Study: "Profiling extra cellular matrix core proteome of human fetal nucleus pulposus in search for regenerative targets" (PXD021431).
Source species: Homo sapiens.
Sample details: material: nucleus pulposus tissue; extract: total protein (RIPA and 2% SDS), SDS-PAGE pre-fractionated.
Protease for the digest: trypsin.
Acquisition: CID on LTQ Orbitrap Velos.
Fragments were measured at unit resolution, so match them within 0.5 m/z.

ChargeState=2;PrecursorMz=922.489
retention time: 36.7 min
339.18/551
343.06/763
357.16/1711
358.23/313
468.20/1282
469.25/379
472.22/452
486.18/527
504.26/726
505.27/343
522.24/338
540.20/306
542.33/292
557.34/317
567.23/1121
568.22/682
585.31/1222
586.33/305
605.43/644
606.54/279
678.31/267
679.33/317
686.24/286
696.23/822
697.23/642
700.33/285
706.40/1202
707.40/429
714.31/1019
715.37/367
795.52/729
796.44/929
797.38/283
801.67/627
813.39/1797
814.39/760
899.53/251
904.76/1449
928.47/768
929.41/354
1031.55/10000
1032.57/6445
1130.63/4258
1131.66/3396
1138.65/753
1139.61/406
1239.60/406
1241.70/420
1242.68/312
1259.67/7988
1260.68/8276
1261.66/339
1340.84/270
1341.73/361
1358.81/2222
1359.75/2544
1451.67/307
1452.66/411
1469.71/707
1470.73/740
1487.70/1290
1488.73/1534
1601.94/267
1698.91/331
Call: EINEVEVDPITTFPLK 99%
PTMs: none
Molecular formula: C84H134N18O28
Share of listed intensity explained: 70%
Backbone bonds with an ion: 9 of 15
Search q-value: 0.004
Species: Homo sapiens
Measured neutral mass: 1842.963 Da
Order not shown by the fragments: E1-I2, N3-E4, P9-I10, F13-K16
Annotation: 504.26 [y4], 605.43 [y5], 706.40 [y6], 1031.55 [y9], 1130.63 [y10], 1259.67 [y11], 1358.81 [y12], 1601.94 [y14], 486.18 [b4], 585.31 [b5], 714.31 [b6], 813.39 [b7], 928.47 [b8], 1138.65 [b10], 1239.60 [b11], 899.53 [y8-17], 1241.70 [y11-18], 1341.73 [y12-17], 468.20 [b4-18], 567.23 [b5-18], 696.23 [b6-18], 795.52 [b7-18], 796.44 [b7-17], 686.24 [a6], 357.16 [b3 or y3], 1487.70 [b13 or y13], 586.33 [b5 iso1], 606.54 [y5 iso1], 707.40 [y6 iso1], 715.37 [b6 iso1], 797.38 [b7-17 iso1], 814.39 [b7 iso1], 929.41 [b8 iso1], 1032.57 [y9 iso1], 1131.66 [y10 iso1], 1139.61 [b10 iso1]